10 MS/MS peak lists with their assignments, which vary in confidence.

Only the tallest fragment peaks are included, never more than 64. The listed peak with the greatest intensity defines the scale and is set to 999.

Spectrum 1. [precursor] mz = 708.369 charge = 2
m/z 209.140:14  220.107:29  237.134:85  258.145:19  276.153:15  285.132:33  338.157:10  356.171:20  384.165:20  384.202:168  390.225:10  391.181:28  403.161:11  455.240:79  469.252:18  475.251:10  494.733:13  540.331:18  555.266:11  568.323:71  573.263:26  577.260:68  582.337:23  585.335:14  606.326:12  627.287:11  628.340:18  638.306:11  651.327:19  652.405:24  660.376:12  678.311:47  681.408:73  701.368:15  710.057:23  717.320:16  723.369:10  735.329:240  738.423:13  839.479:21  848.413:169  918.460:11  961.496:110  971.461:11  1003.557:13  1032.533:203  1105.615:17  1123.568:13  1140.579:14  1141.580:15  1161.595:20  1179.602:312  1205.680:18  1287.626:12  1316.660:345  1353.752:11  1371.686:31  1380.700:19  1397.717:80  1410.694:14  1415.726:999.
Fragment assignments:
276.15	y(2) +EK
391.18	y(3) +D
577.26	y(4) +W
678.31	y(5) +T
735.33	y(6) +G
848.41	y(7) +L
961.50	y(8) +L
1032.53	y(9) +A
1179.60	y(10) +F
1316.66	y(11) +H
237.13	b(2) +VH
384.20	b(3) +F
455.24	b(4) +A
568.32	b(5) +L
681.41	b(6) +L
738.42	b(7) +G
839.48	b(8) +T
1140.58	b(10) +WD
258.15	y(2)-H2O
717.32	y(6)-H2O
1161.60	y(10)-H2O
209.14	a(2)
540.33	a(5)
1415.73	precursor
285.13	internal HF
356.17	internal HFA
403.16	internal TWD
469.25	internal HFAL
1141.58	b(10) M+1
ID: VHFALLGTWDEK [0.99]
Chemical formula: C67H98N16O18
Bond coverage: 10 of 11
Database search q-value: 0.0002
Protein match: Oxysterol-binding protein 1 (Osbp, Q3B7Z2)
Neutral mass: 1414.723 Da
Residues whose order the peaks leave open: E11-K12

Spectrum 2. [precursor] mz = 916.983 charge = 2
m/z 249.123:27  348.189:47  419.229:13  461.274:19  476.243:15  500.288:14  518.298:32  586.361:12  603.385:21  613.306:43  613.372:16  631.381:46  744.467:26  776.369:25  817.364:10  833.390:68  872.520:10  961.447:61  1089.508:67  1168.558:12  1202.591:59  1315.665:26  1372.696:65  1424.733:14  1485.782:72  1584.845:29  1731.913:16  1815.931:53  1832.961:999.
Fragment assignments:
476.24	y(4)
613.31	y(5) +H
776.37	y(6) +Y
833.39	y(7) +G
961.45	y(8) +Q
1089.51	y(9) +Q
1202.59	y(10) +L
1315.67	y(11) +L
1372.70	y(12) +G
1485.78	y(13) +L
1584.85	y(14) +V
1731.91	y(15) +F
249.12	b(2) +TF
348.19	b(3) +V
461.27	b(4) +L
518.30	b(5) +G
631.38	b(6) +L
744.47	b(7) +L
872.52	b(8) +Q
500.29	b(5)-H2O
613.37	b(6)-H2O
603.39	a(6)
1832.96	precursor
ID: TFVLGLLQQGYHSVDR [0.99]
Chemical formula: C83H129N23O24
Bond coverage: 12 of 15
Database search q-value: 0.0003
Protein match: Ubiquitin carboxyl-terminal hydrolase 38 (Usp38, Q8BW70)
Neutral mass: 1831.951 Da
Residues whose order the peaks leave open: S13-R16

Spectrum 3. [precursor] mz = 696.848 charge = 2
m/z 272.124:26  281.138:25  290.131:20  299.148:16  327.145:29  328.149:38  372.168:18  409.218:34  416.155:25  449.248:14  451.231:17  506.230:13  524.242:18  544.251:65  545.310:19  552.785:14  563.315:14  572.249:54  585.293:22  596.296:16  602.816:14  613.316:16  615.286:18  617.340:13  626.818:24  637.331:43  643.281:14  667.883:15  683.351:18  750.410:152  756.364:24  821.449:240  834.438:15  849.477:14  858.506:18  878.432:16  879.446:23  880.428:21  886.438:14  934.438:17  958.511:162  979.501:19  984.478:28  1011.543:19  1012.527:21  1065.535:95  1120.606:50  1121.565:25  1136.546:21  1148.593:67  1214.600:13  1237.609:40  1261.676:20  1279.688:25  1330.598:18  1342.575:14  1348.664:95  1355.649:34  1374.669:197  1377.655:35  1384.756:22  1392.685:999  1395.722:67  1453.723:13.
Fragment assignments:
409.22	y(3) +AYR
524.24	y(4) +D
637.33	y(5) +L
750.41	y(6) +L
821.45	y(7) +A
958.51	y(8) +H
1121.57	y(9) +Y
272.12	b(3) +GVD
572.25	b(5) +YH
643.28	b(6) +A
756.36	b(7) +L
984.48	b(9) +LD
506.23	y(4)-H2O
552.79	y(9)-NH3++
544.25	a(5)
615.29	a(6)
1392.69	precursor
372.17	internal YHA
416.16	internal DYH
ID: GVDYHALLDAYR [0.99]
Chemical formula: C63H93N17O19
Bond coverage: 7 of 11
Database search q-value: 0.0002
Protein match: Deoxyhypusine synthase (Dhps, Q3TXU5)
Neutral mass: 1391.681 Da
Residues whose order the peaks leave open: G1-D3, A10-R12

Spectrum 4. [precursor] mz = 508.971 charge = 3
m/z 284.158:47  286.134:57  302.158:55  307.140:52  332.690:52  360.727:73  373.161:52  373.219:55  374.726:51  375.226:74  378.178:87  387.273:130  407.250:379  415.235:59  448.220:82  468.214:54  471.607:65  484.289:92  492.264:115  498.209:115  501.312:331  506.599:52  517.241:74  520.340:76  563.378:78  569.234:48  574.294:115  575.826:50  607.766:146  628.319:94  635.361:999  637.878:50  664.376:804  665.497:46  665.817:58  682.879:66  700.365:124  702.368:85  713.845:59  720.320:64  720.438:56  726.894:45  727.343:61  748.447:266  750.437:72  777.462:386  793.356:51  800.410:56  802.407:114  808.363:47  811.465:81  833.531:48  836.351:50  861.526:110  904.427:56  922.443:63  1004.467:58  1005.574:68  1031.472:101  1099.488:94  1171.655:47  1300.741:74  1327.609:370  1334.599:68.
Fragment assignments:
387.27	y(3) +VLR
501.31	y(4) +N
664.38	y(5) +Y
332.69	y(5)++
777.46	y(6) +L
1005.57	y(8) +DL
407.25	b(3) +RLH
520.34	b(4) +L
635.36	b(5) +D
748.45	b(6) +L
374.73	b(6)++
861.53	b(7) +L
484.29	y(4)-NH3
833.53	a(7)
ID: RLHLDLLYNVLR [0.99]
Chemical formula: C70H117N21O17
Bond coverage: 7 of 11
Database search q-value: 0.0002
Protein match: Multidrug resistance-associated protein 1 (Abcc1, O35379)
Neutral mass: 1523.891 Da
Residues whose order the peaks leave open: R1-H3, V10-R12

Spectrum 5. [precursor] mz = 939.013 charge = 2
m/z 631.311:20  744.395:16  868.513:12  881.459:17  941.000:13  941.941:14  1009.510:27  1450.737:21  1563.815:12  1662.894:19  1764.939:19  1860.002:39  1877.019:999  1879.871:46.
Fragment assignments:
631.31	y(5)
744.40	y(6) +L
881.46	y(7) +H
1009.51	y(8) +Q
1450.74	y(12)
1563.82	y(13) +I
1662.89	y(14) +V
868.51	b(8)
1877.02	precursor
ID: LTVIAEQIQHLQEQAR [0.90]
Chemical formula: C81H137N25O26
Bond coverage: 7 of 15
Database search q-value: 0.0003
Protein match: Uncharacterized protein C1orf50 homolog (Q5EBG8)
Neutral mass: 1876.011 Da
Residues whose order the peaks leave open: L1-T2, A5-I8, Q12-R16

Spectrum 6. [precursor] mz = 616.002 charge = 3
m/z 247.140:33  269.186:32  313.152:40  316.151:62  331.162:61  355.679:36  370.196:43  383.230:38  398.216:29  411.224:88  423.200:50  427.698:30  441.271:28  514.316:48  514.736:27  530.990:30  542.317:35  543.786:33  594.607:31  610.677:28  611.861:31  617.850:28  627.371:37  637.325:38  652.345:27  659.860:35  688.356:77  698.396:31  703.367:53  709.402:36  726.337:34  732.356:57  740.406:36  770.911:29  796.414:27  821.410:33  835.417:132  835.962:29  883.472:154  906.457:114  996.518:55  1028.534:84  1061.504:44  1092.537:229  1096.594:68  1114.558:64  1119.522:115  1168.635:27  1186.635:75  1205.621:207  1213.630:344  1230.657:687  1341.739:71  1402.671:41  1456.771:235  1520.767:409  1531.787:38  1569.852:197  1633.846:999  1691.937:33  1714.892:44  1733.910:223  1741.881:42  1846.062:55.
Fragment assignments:
423.20	y(3) +TM(ox)R
688.36	y(5) +KH
835.42	y(6) +F
906.46	y(7) +A
1092.54	y(8) +W
1205.62	y(9) +I
659.86	y(10)++ +I
703.37	y(11)++ +S
1520.77	y(12) +D
1633.85	y(13) +L
441.27	b(4)
1028.53	y(8)-CH4SO
1341.74	y(11)-CH4SO
1456.77	y(12)-CH4SO
1569.85	y(13)-CH4SO
1714.89	y(14)-H2O
316.15	internal LDS
ID: LVLDSIIWAFKHTM(ox)R [0.99]
Chemical formula: C86H136N22O21S
Bond coverage: 10 of 14
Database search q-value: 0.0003
Protein match: Exportin-1 (Xpo1, Q6P5F9)
Neutral mass: 1844.984 Da
Residues whose order the peaks leave open: L1-V2, K11-H12, T13-R15

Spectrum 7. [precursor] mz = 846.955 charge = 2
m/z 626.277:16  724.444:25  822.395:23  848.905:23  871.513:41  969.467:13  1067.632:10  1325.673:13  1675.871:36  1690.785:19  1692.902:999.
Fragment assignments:
626.28	y(5)
822.40	y(7) +PV
969.47	y(8) +F
724.44	b(6)
871.51	b(7) +F
1067.63	b(9) +PV
1692.90	precursor
ID: RLNQVIFPVSYNDK [0.60]
Neutral mass: 1691.895 Da

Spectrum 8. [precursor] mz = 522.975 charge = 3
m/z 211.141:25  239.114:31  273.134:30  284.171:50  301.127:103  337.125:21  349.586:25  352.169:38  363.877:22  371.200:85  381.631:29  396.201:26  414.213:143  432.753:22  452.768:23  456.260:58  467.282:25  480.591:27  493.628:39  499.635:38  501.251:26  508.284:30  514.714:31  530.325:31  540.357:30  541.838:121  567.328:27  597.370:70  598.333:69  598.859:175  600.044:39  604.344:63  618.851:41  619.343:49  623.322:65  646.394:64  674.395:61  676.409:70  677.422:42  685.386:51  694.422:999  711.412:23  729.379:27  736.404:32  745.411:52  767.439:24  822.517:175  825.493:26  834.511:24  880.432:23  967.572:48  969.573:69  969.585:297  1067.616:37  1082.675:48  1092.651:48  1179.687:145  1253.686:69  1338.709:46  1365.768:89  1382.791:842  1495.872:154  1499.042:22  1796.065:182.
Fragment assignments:
284.17	y(2) +HK
371.20	y(3) +S
597.37	y(5) +LI
694.42	y(6) +P
822.52	y(7) +K
969.59	y(8) +F
1082.68	y(9) +I
541.84	y(9)++
1382.79	y(11) +WN
1495.87	y(12) +L
598.33	b(5)
598.86	b(10)++
676.41	y(6)-H2O
1365.77	y(11)-NH3
1179.69	b(10)-NH3
211.14	internal PL
273.13	internal WN-CO
301.13	internal WN
414.21	internal LWN
ID: ALWNIFKPLISHK [0.99]
Chemical formula: C77H119N19O16
Bond coverage: 9 of 12
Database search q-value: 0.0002
Protein match: Rho GTPase-activating protein 8 (Arhgap8, Q9CXP4)
Neutral mass: 1565.903 Da
Residues whose order the peaks leave open: W3-N4, H12-K13

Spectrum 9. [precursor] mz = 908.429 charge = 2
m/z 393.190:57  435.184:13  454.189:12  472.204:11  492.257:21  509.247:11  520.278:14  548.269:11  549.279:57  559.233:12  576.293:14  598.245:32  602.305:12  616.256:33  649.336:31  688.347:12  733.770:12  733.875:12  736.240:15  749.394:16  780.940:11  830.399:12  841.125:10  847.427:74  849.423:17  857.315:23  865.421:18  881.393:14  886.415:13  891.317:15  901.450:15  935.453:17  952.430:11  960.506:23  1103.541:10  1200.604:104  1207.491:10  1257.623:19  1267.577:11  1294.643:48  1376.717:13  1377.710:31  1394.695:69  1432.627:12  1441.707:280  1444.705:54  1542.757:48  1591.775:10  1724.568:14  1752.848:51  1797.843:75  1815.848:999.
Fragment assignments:
393.19	y(3) +AM(ox)R
492.26	y(4) +V
549.28	y(5) +G
749.39	y(7) +TV
935.45	y(9) +AD
1103.54	y(11) +PA
1200.60	y(12) +P
1257.62	y(13) +G
1441.71	y(15) +PS
1542.76	y(16) +T
472.20	b(5)
559.23	b(6) +S
616.26	b(7) +G
881.39	b(10) +PPA
952.43	b(11) +A
1267.58	b(14) +DTV
1377.71	y(15)-CH4SO
454.19	b(5)-H2O
598.25	b(7)-H2O
1815.85	precursor
ID: ASDTPSGPPAADTVGVAM(ox)R [0.99]
Chemical formula: C74H122N22O29S
Bond coverage: 12 of 18
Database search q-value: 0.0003
Protein match: RNA polymerase II-associated protein 1 (Rpap1, Q80TE0)
Neutral mass: 1814.843 Da
Residues whose order the peaks leave open: A1-D3, P9-A10, T13-V14, A17-R19

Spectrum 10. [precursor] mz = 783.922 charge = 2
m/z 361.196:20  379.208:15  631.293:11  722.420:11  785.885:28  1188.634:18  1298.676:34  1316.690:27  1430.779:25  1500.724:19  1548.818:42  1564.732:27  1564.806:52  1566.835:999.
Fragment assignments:
722.42	y(6)
1188.63	y(10)
1316.69	y(11) +Q
379.21	b(3) +HIQ
631.29	b(5) +HD
1298.68	y(11)-H2O
361.20	b(3)-H2O
1566.84	precursor
ID: HIQHDTIGYLLTR [0.90]
Chemical formula: C70H111N21O20
Bond coverage: 4 of 12
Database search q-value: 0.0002
Protein match: N-alpha-acetyltransferase 25, NatB auxiliary subunit (Naa25, Q8BWZ3)
Neutral mass: 1565.829 Da
Residues whose order the peaks leave open: H1-I2, H4-D5, T6-I7, G8-R13

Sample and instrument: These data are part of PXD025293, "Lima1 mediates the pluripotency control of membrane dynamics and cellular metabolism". The sample analysed here came from Mus musculus. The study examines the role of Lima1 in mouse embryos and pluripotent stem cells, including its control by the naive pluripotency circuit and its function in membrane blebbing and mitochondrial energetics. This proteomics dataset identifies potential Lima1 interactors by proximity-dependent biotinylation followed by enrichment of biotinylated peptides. Proximity-biotinylated lysates (1 mg) digested with LysC/trypsin; biotinylated peptides enriched with anti-biotin antibody beads; C18 Stage tips; nanoElute C18 90 min gradient; timsTOF Pro positive mode PASEF. The proteins had been digested by trypsin. These spectra were measured on timsTOF Pro. Processing: isotope clusters collapsed and converted to charge 1; other peaks left as measured.